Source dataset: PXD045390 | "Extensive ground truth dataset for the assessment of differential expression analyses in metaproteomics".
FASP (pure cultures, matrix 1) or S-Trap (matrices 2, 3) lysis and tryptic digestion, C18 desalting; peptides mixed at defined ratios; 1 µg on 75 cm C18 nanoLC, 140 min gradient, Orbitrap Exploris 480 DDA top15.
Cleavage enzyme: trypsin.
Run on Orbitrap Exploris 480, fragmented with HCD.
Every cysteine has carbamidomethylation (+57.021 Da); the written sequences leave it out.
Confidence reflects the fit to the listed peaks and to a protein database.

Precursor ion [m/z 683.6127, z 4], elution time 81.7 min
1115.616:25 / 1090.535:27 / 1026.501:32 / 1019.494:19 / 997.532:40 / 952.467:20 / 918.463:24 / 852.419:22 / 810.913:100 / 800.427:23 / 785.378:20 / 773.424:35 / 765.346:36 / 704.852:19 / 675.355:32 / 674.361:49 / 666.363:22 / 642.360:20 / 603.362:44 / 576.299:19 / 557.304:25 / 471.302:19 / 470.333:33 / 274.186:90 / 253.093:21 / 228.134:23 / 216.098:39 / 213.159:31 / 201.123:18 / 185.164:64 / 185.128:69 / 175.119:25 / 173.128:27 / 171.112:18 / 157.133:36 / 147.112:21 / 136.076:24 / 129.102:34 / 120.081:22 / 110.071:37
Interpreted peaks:
y1 +R: 175.119
y4 +KPA: 471.302
y15++: 810.913
b2 +VI: 213.159
b9: 997.532
a2: 185.164
F immonium: 120.081
Putative peptide: VIDAVKENQIPTVFSESTVSDKPAR via the M+1 peak
Confidence: low
Not ruled out: VIDAVEENKIPTVFSESTVSDKPAR (very low)
Precursor neutral mass: 2730.422 Da (M+1 peak)
Probable second peptide in the scan: EFADMVNNSALR (2+, m/z 683.83): y6 674.361, y7 773.424, y9 1019.494, y10 1090.535